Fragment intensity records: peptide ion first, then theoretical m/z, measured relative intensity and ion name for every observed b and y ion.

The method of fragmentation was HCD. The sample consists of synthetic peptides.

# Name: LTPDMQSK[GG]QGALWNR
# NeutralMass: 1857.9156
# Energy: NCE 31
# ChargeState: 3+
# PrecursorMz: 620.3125
│ Peak │ Peak m/z │ rel. int. │ assignment │
│ 1 │ 1432.711 │ 1 │ y11 │
│ 2 │ 1301.671 │ 3 │ y10 │
│ 3 │ 1173.612 │ 15 │ y9 │
│ 4 │ 1086.580 │ 7 │ y8 │
│ 5 │ 873.423 │ 5 │ y14^2+ │
│ 6 │ 844.442 │ 34 │ y7 │
│ 7 │ 822.899 │ 100 │ y13^2+ │
│ 8 │ 774.373 │ 7 │ y12^2+ │
│ 9 │ 716.859 │ 13 │ y11^2+ │
│ 10 │ 716.384 │ 64 │ y6 │
│ 11 │ 659.362 │ 14 │ y5 │
│ 12 │ 651.339 │ 3 │ y10^2+ │
│ 13 │ 588.325 │ 32 │ y4 │
│ 14 │ 587.310 │ 7 │ y9^2+ │
│ 15 │ 572.277 │ 1 │ b9^2+ │
│ 16 │ 543.794 │ 4 │ y8^2+ │
│ 17 │ 475.241 │ 37 │ y3 │
│ 18 │ 294.666 │ 3 │ y4^2+ │
│ 19 │ 289.162 │ 13 │ y2 │
│ 20 │ 215.139 │ 34 │ b2 │
│ 21 │ 175.119 │ 9 │ y1 │
$$$$

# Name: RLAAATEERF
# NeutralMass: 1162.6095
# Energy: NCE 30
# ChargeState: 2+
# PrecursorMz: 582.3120
│ Peak │ Peak m/z │ rel. int. │ assignment │
│ 1 │ 1007.516 │ 21 │ y9 │
│ 2 │ 894.432 │ 11 │ y8 │
│ 3 │ 842.437 │ 29 │ b8 │
│ 4 │ 823.394 │ 5 │ y7 │
│ 5 │ 752.357 │ 5 │ y6 │
│ 6 │ 713.394 │ 95 │ b7 │
│ 7 │ 584.352 │ 14 │ b6 │
│ 8 │ 499.773 │ 48 │ b9^2+ │
│ 9 │ 483.304 │ 9 │ b5 │
│ 10 │ 451.230 │ 100 │ y3 │
│ 11 │ 412.267 │ 6 │ b4 │
│ 12 │ 341.230 │ 4 │ b3 │
│ 13 │ 322.187 │ 33 │ y2 │
│ 14 │ 166.086 │ 9 │ y1 │
$$$$

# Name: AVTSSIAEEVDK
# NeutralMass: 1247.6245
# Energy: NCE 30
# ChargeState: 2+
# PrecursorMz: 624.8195
│ Peak │ Peak m/z │ rel. int. │ assignment │
│ 1 │ 1078.526 │ 100 │ y10 │
│ 2 │ 977.479 │ 54 │ y9 │
│ 3 │ 890.447 │ 60 │ y8 │
│ 4 │ 803.415 │ 37 │ y7 │
│ 5 │ 690.330 │ 75 │ y6 │
│ 6 │ 619.293 │ 20 │ y5 │
│ 7 │ 539.767 │ 5 │ y10^2+ │
│ 8 │ 490.251 │ 17 │ y4 │
│ 9 │ 489.243 │ 1 │ y9^2+ │
│ 10 │ 446.225 │ 3 │ b5 │
│ 11 │ 445.727 │ 1 │ y8^2+ │
│ 12 │ 361.208 │ 16 │ y3 │
│ 13 │ 359.193 │ 4 │ b4 │
│ 14 │ 272.160 │ 21 │ b3 │
│ 15 │ 262.140 │ 13 │ y2 │
│ 16 │ 171.113 │ 68 │ b2 │
│ 17 │ 147.113 │ 12 │ y1 │
$$$$

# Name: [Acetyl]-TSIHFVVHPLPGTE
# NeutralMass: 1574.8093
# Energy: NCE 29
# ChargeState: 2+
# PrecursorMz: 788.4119
│ Peak │ Peak m/z │ rel. int. │ assignment │
│ 1 │ 1232.642 │ 6 │ y11 │
│ 2 │ 1173.641 │ 27 │ b10 │
│ 3 │ 1095.583 │ 9 │ y10 │
│ 4 │ 1060.557 │ 4 │ b9 │
│ 5 │ 963.505 │ 19 │ b8 │
│ 6 │ 948.515 │ 5 │ y9 │
│ 7 │ 849.446 │ 2 │ y8 │
│ 8 │ 826.446 │ 23 │ b7 │
│ 9 │ 750.378 │ 4 │ y7 │
│ 10 │ 727.377 │ 15 │ b6 │
│ 11 │ 716.883 │ 2 │ y13^2+ │
│ 12 │ 714.885 │ 2 │ b13^2+ │
│ 13 │ 673.367 │ 1 │ y12^2+ │
│ 14 │ 664.362 │ 3 │ b12^2+ │
│ 15 │ 628.309 │ 14 │ b5 │
│ 16 │ 616.825 │ 9 │ y11^2+ │
│ 17 │ 613.319 │ 12 │ y6 │
│ 18 │ 587.324 │ 11 │ b10^2+ │
│ 19 │ 530.782 │ 4 │ b9^2+ │
│ 20 │ 516.266 │ 3 │ y5 │
│ 21 │ 482.256 │ 14 │ b8^2+ │
│ 22 │ 481.241 │ 17 │ b4 │
│ 23 │ 403.182 │ 100 │ y4 │
│ 24 │ 344.182 │ 2 │ b3 │
│ 25 │ 306.130 │ 3 │ y3 │
│ 26 │ 249.108 │ 7 │ y2 │
│ 27 │ 231.098 │ 5 │ b2 │
│ 28 │ 148.060 │ 2 │ y1 │
$$$$

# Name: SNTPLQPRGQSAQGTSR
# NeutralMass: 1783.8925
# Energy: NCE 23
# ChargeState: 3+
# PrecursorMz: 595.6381
│ Peak │ Peak m/z │ rel. int. │ assignment │
│ 1 │ 792.416 │ 23 │ y15^2+ │
│ 2 │ 741.892 │ 100 │ y14^2+ │
│ 3 │ 693.366 │ 6 │ y13^2+ │
│ 4 │ 641.325 │ 2 │ b6 │
│ 5 │ 636.824 │ 9 │ y12^2+ │
│ 6 │ 572.794 │ 30 │ y11^2+ │
│ 7 │ 548.279 │ 1 │ y5 │
│ 8 │ 303.130 │ 12 │ b3 │
│ 9 │ 202.082 │ 15 │ b2 │
$$$$

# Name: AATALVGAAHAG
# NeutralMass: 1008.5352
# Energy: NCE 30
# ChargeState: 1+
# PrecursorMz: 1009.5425
│ Peak │ Peak m/z │ rel. int. │ assignment │
│ 1 │ 934.510 │ 47 │ b11 │
│ 2 │ 863.473 │ 70 │ b10 │
│ 3 │ 726.414 │ 28 │ b9 │
│ 4 │ 655.377 │ 34 │ b8 │
│ 5 │ 582.299 │ 52 │ y7 │
│ 6 │ 483.231 │ 69 │ y6 │
│ 7 │ 428.250 │ 48 │ b5 │
│ 8 │ 355.172 │ 45 │ y4 │
│ 9 │ 315.166 │ 19 │ b4 │
│ 10 │ 284.135 │ 100 │ y3 │
$$$$

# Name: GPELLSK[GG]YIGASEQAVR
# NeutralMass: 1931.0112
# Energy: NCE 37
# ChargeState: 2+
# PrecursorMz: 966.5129
│ Peak │ Peak m/z │ rel. int. │ assignment │
│ 1 │ 1648.902 │ 5 │ y14 │
│ 2 │ 1535.818 │ 32 │ y13 │
│ 3 │ 1422.734 │ 97 │ y12 │
│ 4 │ 1335.702 │ 32 │ y11 │
│ 5 │ 1093.564 │ 96 │ y10 │
│ 6 │ 930.500 │ 70 │ y9 │
│ 7 │ 839.462 │ 6 │ b7 │
│ 8 │ 817.416 │ 100 │ y8 │
│ 9 │ 760.395 │ 18 │ y7 │
│ 10 │ 689.358 │ 16 │ y6 │
│ 11 │ 602.326 │ 5 │ y5 │
│ 12 │ 597.324 │ 4 │ b6 │
│ 13 │ 510.292 │ 9 │ b5 │
│ 14 │ 473.283 │ 23 │ y4 │
│ 15 │ 397.208 │ 31 │ b4 │
│ 16 │ 345.224 │ 6 │ y3 │
│ 17 │ 284.124 │ 83 │ b3 │
│ 18 │ 274.187 │ 3 │ y2 │
│ 19 │ 175.119 │ 19 │ y1 │
│ 20 │ 155.081 │ 28 │ b2 │
$$$$

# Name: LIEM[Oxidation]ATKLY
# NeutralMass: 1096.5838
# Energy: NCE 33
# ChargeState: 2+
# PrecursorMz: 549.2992
│ Peak │ Peak m/z │ rel. int. │ assignment │
│ 1 │ 984.507 │ 11 │ y8 │
│ 2 │ 916.517 │ 12 │ b8 │
│ 3 │ 871.423 │ 66 │ y7 │
│ 4 │ 803.433 │ 20 │ b7 │
│ 5 │ 742.380 │ 23 │ y6 │
│ 6 │ 595.345 │ 27 │ y5 │
│ 7 │ 524.308 │ 17 │ y4 │
│ 8 │ 492.757 │ 7 │ y8^2+ │
│ 9 │ 458.762 │ 5 │ b8^2+ │
│ 10 │ 423.260 │ 24 │ y3 │
│ 11 │ 371.694 │ 4 │ y6^2+ │
│ 12 │ 356.218 │ 10 │ b3 │
│ 13 │ 295.165 │ 22 │ y2 │
│ 14 │ 227.175 │ 40 │ b2 │
│ 15 │ 182.081 │ 100 │ y1 │
$$$$

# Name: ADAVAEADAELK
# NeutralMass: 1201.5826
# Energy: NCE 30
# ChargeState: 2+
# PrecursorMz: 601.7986
│ Peak │ Peak m/z │ rel. int. │ assignment │
│ 1 │ 1016.526 │ 6 │ y10 │
│ 2 │ 945.489 │ 16 │ y9 │
│ 3 │ 846.420 │ 100 │ y8 │
│ 4 │ 775.383 │ 33 │ y7 │
│ 5 │ 646.341 │ 22 │ y6 │
│ 6 │ 575.304 │ 8 │ y5 │
│ 7 │ 557.257 │ 2 │ b6 │
│ 8 │ 473.248 │ 2 │ y9^2+ │
│ 9 │ 460.277 │ 11 │ y4 │
│ 10 │ 428.214 │ 3 │ b5 │
│ 11 │ 389.239 │ 4 │ y3 │
│ 12 │ 357.177 │ 15 │ b4 │
│ 13 │ 260.197 │ 10 │ y2 │
│ 14 │ 258.108 │ 78 │ b3 │
│ 15 │ 187.071 │ 23 │ b2 │
│ 16 │ 147.113 │ 13 │ y1 │
$$$$

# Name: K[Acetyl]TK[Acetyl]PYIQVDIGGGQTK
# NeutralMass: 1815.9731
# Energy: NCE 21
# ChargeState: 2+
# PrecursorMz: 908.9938
│ Peak │ Peak m/z │ rel. int. │ assignment │
│ 1 │ 1545.827 │ 7 │ y14 │
│ 2 │ 1375.722 │ 100 │ y13 │
│ 3 │ 1278.669 │ 1 │ y12 │
│ 4 │ 1270.704 │ 6 │ b10 │
│ 5 │ 1157.620 │ 6 │ b9 │
│ 6 │ 1115.605 │ 11 │ y11 │
│ 7 │ 1042.593 │ 8 │ b8 │
│ 8 │ 1002.521 │ 25 │ y10 │
│ 9 │ 943.525 │ 8 │ b7 │
│ 10 │ 874.463 │ 13 │ y9 │
│ 11 │ 823.941 │ 2 │ y15^2+ │
│ 12 │ 815.466 │ 16 │ b6 │
│ 13 │ 775.394 │ 13 │ y8 │
│ 14 │ 773.417 │ 54 │ y14^2+ │
│ 15 │ 702.382 │ 6 │ b5 │
│ 16 │ 688.364 │ 4 │ y13^2+ │
│ 17 │ 660.367 │ 9 │ y7 │
│ 18 │ 547.283 │ 16 │ y6 │
│ 19 │ 490.262 │ 1 │ y5 │
│ 20 │ 442.266 │ 70 │ b3 │
│ 21 │ 433.241 │ 2 │ y4 │
│ 22 │ 272.160 │ 8 │ b2 │
│ 23 │ 248.160 │ 1 │ y2 │
$$$$

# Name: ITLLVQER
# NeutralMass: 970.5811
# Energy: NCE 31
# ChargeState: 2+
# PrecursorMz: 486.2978
│ Peak │ Peak m/z │ rel. int. │ assignment │
│ 1 │ 858.504 │ 48 │ y7 │
│ 2 │ 757.457 │ 100 │ y6 │
│ 3 │ 644.373 │ 74 │ y5 │
│ 4 │ 531.289 │ 69 │ y4 │
│ 5 │ 441.307 │ 1 │ b4 │
│ 6 │ 432.220 │ 20 │ y3 │
│ 7 │ 379.232 │ 1 │ y6^2+ │
│ 8 │ 328.223 │ 7 │ b3 │
│ 9 │ 322.690 │ 1 │ y5^2+ │
│ 10 │ 304.162 │ 4 │ y2 │
│ 11 │ 215.139 │ 32 │ b2 │
│ 12 │ 175.119 │ 9 │ y1 │
$$$$

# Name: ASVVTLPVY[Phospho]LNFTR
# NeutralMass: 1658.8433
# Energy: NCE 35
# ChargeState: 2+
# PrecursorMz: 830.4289
│ Peak │ Peak m/z │ rel. int. │ assignment │
│ 1 │ 1303.645 │ 16 │ y10 │
│ 2 │ 1202.597 │ 11 │ y9 │
│ 3 │ 1089.513 │ 100 │ y8 │
│ 4 │ 992.460 │ 4 │ y7 │
│ 5 │ 893.392 │ 6 │ y6 │
│ 6 │ 650.362 │ 4 │ y5 │
│ 7 │ 545.260 │ 13 │ y8^2+ │
│ 8 │ 537.278 │ 3 │ y4 │
│ 9 │ 458.261 │ 3 │ b5 │
│ 10 │ 423.235 │ 3 │ y3 │
│ 11 │ 357.213 │ 1 │ b4 │
│ 12 │ 276.167 │ 3 │ y2 │
│ 13 │ 258.145 │ 9 │ b3 │
│ 14 │ 175.119 │ 6 │ y1 │
│ 15 │ 159.076 │ 1 │ b2 │
$$$$